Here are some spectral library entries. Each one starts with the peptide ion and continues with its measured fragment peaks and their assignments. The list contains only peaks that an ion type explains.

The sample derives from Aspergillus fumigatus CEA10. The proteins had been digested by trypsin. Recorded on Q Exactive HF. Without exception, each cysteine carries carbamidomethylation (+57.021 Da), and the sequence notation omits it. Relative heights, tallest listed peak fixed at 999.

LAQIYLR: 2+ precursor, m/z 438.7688
136.08	735	imm. Y
157.13	704	a2
158.09	265	y1-17
175.12	999	y1
185.13	264	b2
200.10	225	int. AQ
249.16	127	int. IY-28
271.18	239	y2-17
277.15	87	int. IY
288.20	380	y2
313.19	197	b3
405.21	87	int. QIY
434.24	129	y3-17
451.27	782	y3
564.35	690	y4
675.39	282	y5-17
692.41	718	y5
763.45	569	y6
Confidence: 99%

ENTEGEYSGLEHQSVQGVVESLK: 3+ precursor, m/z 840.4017
129.10	676	y1-18
130.09	376	y1-17
136.08	607	imm. Y
147.11	673	y1
187.07	316	int. EG
203.10	215	int. TE-28
213.09	219	int. TE-18
216.10	340	a2
226.08	999	b2-18
229.12	203	int. VE
231.10	282	int. TE
244.09	595	b2
260.20	339	y2
327.13	774	b3-18
347.23	758	y3
476.27	599	y4
575.34	509	y5
731.43	491	y7
842.47	216	y8-17
859.49	338	y8
958.56	201	y9
1045.59	442	y10
1173.65	216	y11
Confidence: 99%